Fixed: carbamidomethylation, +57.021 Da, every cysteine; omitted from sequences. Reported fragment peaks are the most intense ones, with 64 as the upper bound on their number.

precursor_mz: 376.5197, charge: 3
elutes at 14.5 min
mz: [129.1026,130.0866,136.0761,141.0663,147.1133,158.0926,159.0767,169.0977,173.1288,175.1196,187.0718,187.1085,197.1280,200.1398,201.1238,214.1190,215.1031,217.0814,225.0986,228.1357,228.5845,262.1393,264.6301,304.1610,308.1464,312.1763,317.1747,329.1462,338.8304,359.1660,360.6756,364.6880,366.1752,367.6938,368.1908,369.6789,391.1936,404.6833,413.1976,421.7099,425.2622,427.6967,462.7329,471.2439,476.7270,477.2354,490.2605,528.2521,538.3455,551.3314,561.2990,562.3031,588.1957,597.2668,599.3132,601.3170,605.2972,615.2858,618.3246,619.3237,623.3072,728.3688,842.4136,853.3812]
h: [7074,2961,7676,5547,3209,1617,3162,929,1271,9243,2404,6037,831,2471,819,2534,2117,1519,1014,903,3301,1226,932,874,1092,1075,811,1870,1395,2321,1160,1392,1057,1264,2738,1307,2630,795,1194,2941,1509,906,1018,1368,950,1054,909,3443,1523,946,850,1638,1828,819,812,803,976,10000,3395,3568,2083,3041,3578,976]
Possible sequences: {"ADVNLSHSER": "almost certain"}
Modified residues: none
Chemical formula: C45H74N16O18
Precursor mass error: +0.5 ppm
Explained intensity: 36%
Cleavages seen: 8 of 9
Source protein: Pericentrin (PCNT, O95613)
Precursor neutral mass: 1126.537 Da
Stretches of unproven order: A1-D2
Fragment ions:
y1	175.1196
y2	304.1610
y3	391.1936
y4	528.2521
y4^2+	264.6301
y5	615.2858
y5^2+	308.1464
y6	728.3688
y6^2+	364.6880
y7	842.4136
y7^2+	421.7099
y8^2+	471.2439
b2	187.0718
y1-NH3	158.0926
y7-NH3^2+	413.1976
y8-NH3^2+	462.7329
a2	159.0767
DVN internal	329.1462

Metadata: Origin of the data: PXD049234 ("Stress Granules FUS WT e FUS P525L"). Organism(s): Homo sapiens. Experimental condition: material: stress granule immunoprecipitate; genotype: FUS wild type; treatment: anti-GFP pull-down (GFP-G3BP1); stress: sodium arsenite 0.5 mM. The proteins underwent trypsin digestion. For these measurements the instrument was Orbitrap Exploris 480 and fragmentation was done by HCD.